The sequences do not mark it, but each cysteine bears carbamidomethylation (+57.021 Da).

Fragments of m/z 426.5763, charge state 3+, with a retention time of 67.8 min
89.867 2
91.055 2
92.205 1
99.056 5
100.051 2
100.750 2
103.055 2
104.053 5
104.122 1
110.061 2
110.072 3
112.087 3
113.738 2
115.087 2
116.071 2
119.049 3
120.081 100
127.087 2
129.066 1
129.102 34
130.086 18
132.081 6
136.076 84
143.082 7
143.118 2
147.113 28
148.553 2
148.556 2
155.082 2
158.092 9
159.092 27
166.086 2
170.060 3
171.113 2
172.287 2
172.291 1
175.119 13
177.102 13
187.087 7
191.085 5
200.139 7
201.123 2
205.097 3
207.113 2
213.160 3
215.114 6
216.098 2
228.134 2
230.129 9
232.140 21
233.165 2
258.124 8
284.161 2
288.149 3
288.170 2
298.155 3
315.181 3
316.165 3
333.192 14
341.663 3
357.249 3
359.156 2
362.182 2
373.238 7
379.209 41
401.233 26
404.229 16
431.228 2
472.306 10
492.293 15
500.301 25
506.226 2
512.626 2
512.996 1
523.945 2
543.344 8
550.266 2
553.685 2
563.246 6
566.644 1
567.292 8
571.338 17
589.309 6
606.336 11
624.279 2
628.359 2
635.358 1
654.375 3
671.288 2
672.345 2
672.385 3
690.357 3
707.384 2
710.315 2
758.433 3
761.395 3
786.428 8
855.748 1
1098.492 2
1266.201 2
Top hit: RMLVATNLFGR
Assignment confidence: near certain, 99%
PTMs: none; Precursor mass error: -0.3 ppm; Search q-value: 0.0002; Order not fixed by the main ion series: R1-M2
Explained peaks:
104.053,imm(M)
112.087,imm(R-NH3)
120.081,imm(F)
143.118,int VA-CO
158.092,y(1)-NH3
171.113,int VA
175.119,y(1)
177.102,int FG-CO
200.139,int NL-CO
201.123,b(3)++
205.097,int FG
213.160,int LV
215.114,y(2)-NH3
216.098,int TN
228.134,int NL
232.140,y(2)
288.149,b(2)
362.182,y(3)-NH3
373.238,a(3)
379.209,y(3)
401.233,b(3)
472.306,a(4)
492.293,y(4)
500.301,b(4)
543.344,a(5)
571.338,b(5)
589.309,y(5)-NH3
606.336,y(5)
654.375,b(6)-H2O
672.385,b(6)
690.357,y(6)-NH3
707.384,y(6)
758.433,a(7)
761.395,y(7)-NH3
786.428,b(7)

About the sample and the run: The proteins had been digested by trypsin. The instrument in this experiment was Q Exactive.